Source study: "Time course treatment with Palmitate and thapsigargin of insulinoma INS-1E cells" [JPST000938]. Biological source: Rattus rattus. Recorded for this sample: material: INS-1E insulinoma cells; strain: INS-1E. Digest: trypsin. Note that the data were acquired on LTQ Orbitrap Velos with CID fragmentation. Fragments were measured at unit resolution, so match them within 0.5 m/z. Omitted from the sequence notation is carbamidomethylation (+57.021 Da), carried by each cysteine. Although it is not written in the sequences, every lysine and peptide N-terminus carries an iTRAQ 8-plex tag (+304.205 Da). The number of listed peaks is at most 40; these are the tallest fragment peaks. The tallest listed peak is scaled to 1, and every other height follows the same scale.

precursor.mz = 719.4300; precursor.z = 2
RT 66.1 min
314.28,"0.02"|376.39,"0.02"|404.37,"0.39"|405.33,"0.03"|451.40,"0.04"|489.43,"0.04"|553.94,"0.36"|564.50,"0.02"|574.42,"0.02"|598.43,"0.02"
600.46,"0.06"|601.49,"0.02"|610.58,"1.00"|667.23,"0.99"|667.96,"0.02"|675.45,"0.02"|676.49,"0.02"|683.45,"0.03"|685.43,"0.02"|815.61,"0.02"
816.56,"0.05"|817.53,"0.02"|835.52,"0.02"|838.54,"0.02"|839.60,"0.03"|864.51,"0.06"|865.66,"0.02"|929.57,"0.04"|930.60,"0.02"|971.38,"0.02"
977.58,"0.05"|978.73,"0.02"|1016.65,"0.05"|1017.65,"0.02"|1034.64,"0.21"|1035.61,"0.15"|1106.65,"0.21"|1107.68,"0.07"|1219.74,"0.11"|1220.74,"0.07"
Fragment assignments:
314.28: y3-H2O
404.37: b1
405.33: b1 iso1
600.46: b3
601.49: b3 iso1
683.45: b4-H2O
838.54: y7
864.51: b5
865.66: b5 iso1
977.58: b6
978.73: b6 iso1
1016.65: y9-H2O
1017.65: y9-H2O iso1
1034.64: y9
1035.61: y9 iso1
1106.65: b7
1107.68: b7 iso1
1219.74: b8
1220.74: b8 iso1
Putative peptide: VPVTYLELLS (confidence 99%)
Chemical formula: C61[13C]7H112N13[15N]O19 | Theoretical neutral mass: 1436.8433 Da | Precursor error: +1.5 ppm | Explained intensity: 37% | Backbone bonds with an ion: 6 of 9 | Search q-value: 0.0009 | Neutral mass: 1436.845 Da